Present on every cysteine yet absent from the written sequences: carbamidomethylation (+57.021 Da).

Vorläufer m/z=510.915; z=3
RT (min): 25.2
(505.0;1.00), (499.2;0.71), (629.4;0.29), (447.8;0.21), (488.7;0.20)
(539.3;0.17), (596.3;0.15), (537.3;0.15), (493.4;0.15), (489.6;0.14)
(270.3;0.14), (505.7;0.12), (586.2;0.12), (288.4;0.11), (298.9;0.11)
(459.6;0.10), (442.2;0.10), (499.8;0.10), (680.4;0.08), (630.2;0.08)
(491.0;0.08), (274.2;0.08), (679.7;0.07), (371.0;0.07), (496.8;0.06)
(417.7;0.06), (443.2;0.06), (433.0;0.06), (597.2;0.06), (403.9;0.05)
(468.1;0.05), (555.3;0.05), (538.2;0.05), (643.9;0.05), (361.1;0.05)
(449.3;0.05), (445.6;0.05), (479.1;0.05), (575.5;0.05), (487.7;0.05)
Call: DGTSGHP[Oxidation]GPIGPP[Oxidation]GPR
Confidence: favoured
What each peak is: 442.2 [y(4)]; 539.3 [y(5)]; 270.3 [y(5)(2+)]; 596.3 [y(6)]; 298.9 [y(6)(2+)]; 403.9 [y(8)(2+)]; 488.7 [y(10)(2+)]; 586.2 [y(12)(2+)]; 629.4 [y(13)(2+)]; 274.2 [b(3)]; 361.1 [b(4)]; 555.3 [b(6)]; 496.8 [b(11)(2+)]; 537.3 [b(6)-H2O]; 505.0 [precursor-H2O(3+)]; 538.2 [b(6)-H2O 13C]; 597.2 [y(6) 13C]

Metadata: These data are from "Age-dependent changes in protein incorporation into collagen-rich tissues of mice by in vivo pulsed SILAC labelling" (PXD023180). The origin of the sample is Mus musculus. Experimental condition: treatment: pulsed SILAC heavy lysine diet. Cleavage enzyme: trypsin. Fragmentation | CID. Expect fragment mass errors of up to 0.5 m/z.